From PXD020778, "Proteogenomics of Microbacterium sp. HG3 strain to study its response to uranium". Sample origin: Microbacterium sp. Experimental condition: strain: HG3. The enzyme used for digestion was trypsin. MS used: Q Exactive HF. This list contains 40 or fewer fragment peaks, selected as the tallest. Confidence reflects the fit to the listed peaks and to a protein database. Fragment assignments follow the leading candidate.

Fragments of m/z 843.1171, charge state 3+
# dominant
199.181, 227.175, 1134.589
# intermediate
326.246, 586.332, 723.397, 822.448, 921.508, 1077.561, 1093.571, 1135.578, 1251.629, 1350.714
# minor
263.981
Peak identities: 227.175 b2 | 199.181 a2 | 921.508 y9 | 326.246 b3 | 1093.571 y11 | 1251.629 y13 | 1350.714 y14 | 822.448 y8 | 586.332 y6 | 723.397 y7
Top hit: LLVVSDGREHAVSAGDVVHVRPAGS (90%)
Chemical formula: C108H179N35O35 | Mass error: -0.3 ppm | Matched intensity: 79% | Cleavages seen: 9 of 24 | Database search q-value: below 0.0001 | Precursor neutral mass: 2526.329 Da